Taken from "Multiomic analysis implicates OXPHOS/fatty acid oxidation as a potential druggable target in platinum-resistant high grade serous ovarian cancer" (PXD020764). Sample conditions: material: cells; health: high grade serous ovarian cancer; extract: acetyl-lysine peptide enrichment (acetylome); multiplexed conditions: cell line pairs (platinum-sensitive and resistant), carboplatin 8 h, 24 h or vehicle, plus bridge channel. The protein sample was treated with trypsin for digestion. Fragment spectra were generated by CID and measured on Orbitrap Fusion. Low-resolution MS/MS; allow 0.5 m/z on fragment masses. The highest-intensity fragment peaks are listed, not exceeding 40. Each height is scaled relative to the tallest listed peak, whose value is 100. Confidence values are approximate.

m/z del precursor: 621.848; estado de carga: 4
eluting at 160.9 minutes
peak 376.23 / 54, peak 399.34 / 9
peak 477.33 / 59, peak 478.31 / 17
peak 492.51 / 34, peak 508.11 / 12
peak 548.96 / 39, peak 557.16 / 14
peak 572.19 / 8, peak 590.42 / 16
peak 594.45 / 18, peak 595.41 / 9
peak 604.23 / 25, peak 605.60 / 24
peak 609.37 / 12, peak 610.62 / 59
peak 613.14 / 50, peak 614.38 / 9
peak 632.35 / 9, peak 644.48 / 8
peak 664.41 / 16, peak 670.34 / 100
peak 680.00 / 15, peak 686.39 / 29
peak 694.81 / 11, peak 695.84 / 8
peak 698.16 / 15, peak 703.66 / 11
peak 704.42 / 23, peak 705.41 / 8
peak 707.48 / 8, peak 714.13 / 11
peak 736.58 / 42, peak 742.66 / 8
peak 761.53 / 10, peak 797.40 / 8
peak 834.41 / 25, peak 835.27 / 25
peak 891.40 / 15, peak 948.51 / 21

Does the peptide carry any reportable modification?
Yes, it bears a TMT 6/10/11-plex tag on the N-terminus and a TMT 6/10/11-plex tag on K17.

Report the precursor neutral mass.
Result 2483.363 Da; calc: (m/z − 1.00728) × 4.

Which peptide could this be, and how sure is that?
1) (tmt)-HDMLAWINESLQLNLTK(tmt) | 0.99

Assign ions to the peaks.
y1 376.23
y2 477.33
y3 590.42
y4 704.42
y10^2 694.81
b3 613.14
b5 797.40
b5^2 399.34
b6^2 492.51
b7^2 548.96
b9^2 670.34
b10^2 714.13
b12^2 834.41
b13^2 891.40
y11-H2O^2 742.66
b11-H2O^2 761.53
y2 iso1 478.31
y4 iso1 705.41